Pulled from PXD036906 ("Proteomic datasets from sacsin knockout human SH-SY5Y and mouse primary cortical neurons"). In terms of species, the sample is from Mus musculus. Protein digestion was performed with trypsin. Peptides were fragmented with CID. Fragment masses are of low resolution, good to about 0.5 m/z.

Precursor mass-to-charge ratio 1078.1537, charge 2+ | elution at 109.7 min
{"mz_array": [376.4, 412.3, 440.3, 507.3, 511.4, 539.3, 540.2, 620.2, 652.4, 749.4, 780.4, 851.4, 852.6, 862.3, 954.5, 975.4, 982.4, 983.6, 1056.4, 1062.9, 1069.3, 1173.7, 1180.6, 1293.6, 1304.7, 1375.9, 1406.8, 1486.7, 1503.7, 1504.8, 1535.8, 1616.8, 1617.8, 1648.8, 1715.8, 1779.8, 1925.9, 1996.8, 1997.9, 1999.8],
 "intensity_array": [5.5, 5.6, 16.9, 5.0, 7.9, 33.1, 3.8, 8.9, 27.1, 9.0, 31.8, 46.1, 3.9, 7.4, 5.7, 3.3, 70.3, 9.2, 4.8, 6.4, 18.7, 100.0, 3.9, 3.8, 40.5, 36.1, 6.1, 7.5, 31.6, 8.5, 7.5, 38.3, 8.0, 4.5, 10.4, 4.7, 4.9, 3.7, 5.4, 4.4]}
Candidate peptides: {"(tmt)-PLVIQAMPTLIELMK(tmt)": 0.99}
PTMs: a TMT 6/10/11-plex tag on the N-terminus and a TMT 6/10/11-plex tag on K15; Elemental formula: C94[13C]8H177N19[15N]2O24S2; Monoisotopic mass: 2154.2926 Da; Precursor error: +0.1 ppm; Bond coverage: 12 of 14; Protein: Importin subunit beta-1 (Kpnb1, P70168)
Peaks accounted for: 376.4 (y1), 412.3 (a2), 440.3 (b2), 507.3 (y2), 511.4 (a3), 539.3 (b3), 540.2 (b3+i), 620.2 (y3), 652.4 (b4), 749.4 (y4), 780.4 (b5), 851.4 (b6), 852.6 (b6+i), 862.3 (y5), 954.5 (a7), 975.4 (y6), 982.4 (b7), 983.6 (b7+i), 1069.3 (precursor-H2O²⁺), 1173.7 (y8), 1180.6 (b9), 1293.6 (b10), 1304.7 (y9), 1375.9 (y10), 1406.8 (b11), 1486.7 (y11-NH3), 1503.7 (y11), 1504.8 (y11+i), 1535.8 (b12), 1616.8 (y12), 1617.8 (y12+i), 1648.8 (b13), 1715.8 (y13), 1779.8 (b14)